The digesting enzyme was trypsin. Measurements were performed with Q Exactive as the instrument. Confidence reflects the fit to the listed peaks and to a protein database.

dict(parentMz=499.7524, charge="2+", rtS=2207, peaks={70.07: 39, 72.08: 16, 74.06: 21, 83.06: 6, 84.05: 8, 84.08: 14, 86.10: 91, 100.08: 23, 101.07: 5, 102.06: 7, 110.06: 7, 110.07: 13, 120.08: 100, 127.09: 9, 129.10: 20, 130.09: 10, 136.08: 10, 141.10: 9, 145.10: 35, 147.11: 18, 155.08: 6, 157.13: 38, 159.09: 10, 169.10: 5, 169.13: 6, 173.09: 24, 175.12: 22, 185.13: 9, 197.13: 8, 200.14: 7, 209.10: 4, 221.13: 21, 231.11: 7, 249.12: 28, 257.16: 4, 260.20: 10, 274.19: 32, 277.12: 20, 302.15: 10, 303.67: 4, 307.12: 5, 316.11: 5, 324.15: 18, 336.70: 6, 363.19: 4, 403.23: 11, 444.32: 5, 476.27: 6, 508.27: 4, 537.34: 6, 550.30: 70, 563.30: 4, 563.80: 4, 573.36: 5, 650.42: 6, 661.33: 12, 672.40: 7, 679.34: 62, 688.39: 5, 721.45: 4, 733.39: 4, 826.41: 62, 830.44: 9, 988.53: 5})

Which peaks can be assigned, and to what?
{"175.12": "y1 +R", "274.19": "y2 +V", "403.23": "y3 +E", "550.30": "y4 +F", "679.34": "y5 +E", "826.41": "y6 +F", "173.09": "b2 +AT", "257.16": "y2-NH3", "661.33": "y5-H2O", "155.08": "b2-H2O", "302.15": "b3-H2O", "145.10": "a2", "221.13": "int TF-CO", "231.11": "int TF-H2O", "249.12": "int TF", "277.12": "int FE", "72.08": "imm V", "74.06": "imm T", "84.05": "imm E-H2O", "102.06": "imm E", "120.08": "imm F"}

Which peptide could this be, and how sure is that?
{"ATFEFEVR": "near certain, 99%"}
Likely interfering peptide: ALWHAGATDEALLK (3+), giving y1 147.11, b2 185.13, y2 260.20, y4 444.32, y5 573.36, y6 688.39, y10 988.53